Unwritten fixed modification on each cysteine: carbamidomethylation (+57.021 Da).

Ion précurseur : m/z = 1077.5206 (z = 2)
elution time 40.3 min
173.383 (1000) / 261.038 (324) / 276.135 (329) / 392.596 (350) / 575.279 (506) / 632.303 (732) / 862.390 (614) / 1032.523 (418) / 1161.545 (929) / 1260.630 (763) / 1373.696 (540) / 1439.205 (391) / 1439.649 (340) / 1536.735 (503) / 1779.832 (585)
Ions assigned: y11 at 1161.55, y12 at 1260.63, y6 at 632.30, y8 at 862.39, y17 at 1779.83, y13 at 1373.70, y5 at 575.28, y14 at 1536.74, b3 at 276.14
Rank 1: GAFVGGEYLVQ[Deamidated]AVTEGPSESR
Chance of being right: 85%
Alternative assignments: none in contention
PTMs: deamidation on Q11
Chemical formula: C94H144N24O34
Theoretical neutral mass: 2153.0277 Da
Share of listed intensity explained: 66%
Cleavages seen: 9 of 20
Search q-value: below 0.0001
Protein: 4-(Hydroxymethyl)benzenesulfonate dehydrogenase TsaD1 (tsaD1, A0A0D8FVS9)
Observed mass: 2153.027 Da
Stretches of unproven order: G1-F3, G5-E7, Q11-V13, T14-E15, P17-R21

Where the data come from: The sample derives from Ferrimicrobium acidiphilum DSM 19497. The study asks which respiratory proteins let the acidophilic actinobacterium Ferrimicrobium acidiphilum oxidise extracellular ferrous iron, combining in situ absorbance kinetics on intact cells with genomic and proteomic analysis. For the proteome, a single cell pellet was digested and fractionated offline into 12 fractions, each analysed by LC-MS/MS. Recorded for this sample: strain: DSM 19497; material: cells. Peptides were produced with trypsin as the protease. Data were collected with HCD fragmentation on Orbitrap Fusion.